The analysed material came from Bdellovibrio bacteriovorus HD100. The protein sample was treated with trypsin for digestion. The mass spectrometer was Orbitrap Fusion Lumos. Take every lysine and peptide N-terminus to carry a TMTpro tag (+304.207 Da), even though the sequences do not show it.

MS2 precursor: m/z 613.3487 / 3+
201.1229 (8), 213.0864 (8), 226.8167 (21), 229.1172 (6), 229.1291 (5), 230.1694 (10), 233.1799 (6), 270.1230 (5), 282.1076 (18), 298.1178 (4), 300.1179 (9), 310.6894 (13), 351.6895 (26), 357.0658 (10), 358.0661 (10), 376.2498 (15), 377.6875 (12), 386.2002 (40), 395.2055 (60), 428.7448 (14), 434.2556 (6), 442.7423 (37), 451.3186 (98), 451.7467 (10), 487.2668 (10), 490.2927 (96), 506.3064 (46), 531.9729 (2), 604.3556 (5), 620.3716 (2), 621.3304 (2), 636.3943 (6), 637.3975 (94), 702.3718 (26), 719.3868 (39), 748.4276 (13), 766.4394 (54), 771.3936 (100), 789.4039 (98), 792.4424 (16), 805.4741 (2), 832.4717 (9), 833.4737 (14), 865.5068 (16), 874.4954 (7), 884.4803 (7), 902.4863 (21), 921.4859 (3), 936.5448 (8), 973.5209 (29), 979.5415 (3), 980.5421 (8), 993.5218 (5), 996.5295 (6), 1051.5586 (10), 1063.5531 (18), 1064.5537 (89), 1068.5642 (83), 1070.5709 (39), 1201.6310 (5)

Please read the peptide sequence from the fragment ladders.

In neutral form, the 3+ precursor at m/z 613.3487 has a mass of 1837.024 Da.

y series, reading in from the C-terminus, initial value water plus a proton (19.018):
y1 451.3186: +432.3008 = K(+304.21)
y2 637.3975: +186.0789 = W
y3 766.4394: +129.0419 = E
y4 865.5068: +99.0674 = V
y5 936.5448: +71.0380 = A
Whole peptide (MH+) minus the last y ion: 901.49 = a stretch that the mass alone does not identify

b series | from N-terminus | start H+ (1.007):
b1 376.2498: +375.2425 = A with the terminal +304.21
b2 490.2927: +114.0429 = N
b4 702.3718: +212.0791 = a gap (could be D + P, in either order)
b5 789.4039: +87.0321 = S
b6 902.4863: +113.0824 = L/I
b7 973.5209: +71.0346 = A
b9 1201.6310: +228.1101 = a gap (could be D + L/I, or E + V, or M + P, in either order)
MH+ - H2O - last b ion: 618.39 = a gap (could be K(+304.21) + W, in either order)

That gives AN[212.0791 Da]SLAVEWK; these steps do not settle the rest. Each L may be isoleucine.

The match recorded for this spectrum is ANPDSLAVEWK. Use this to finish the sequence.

212.0791 = PD (calculated 212.080)
Whole peptide: calculated 1837.023 Da, measured 1837.024.

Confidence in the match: near certain
Peak labels:
mz,ion
451.32,y(1)
637.40,y(2)
766.44,y(3)
865.51,y(4)
936.54,y(5)
376.25,b(1)
490.29,b(2)
702.37,b(4)
789.40,b(5)
902.49,b(6)
973.52,b(7)
1201.63,b(9)
620.37,y(2)-17
310.69,y(2)-17^2+
748.43,y(3)-18
771.39,b(5)-18
884.48,b(6)-18
874.50,a(6)
201.12,internal SL
213.09,internal PD
229.12,internal VE
282.11,internal PDS-18
300.12,internal PDS
Likely interfering peptide: EGLDIFAR/2 at m/z 612.85, with y(4) 506.31, y(5) 621.33, b(4) 719.39, b(5) 832.47, b(6) 979.54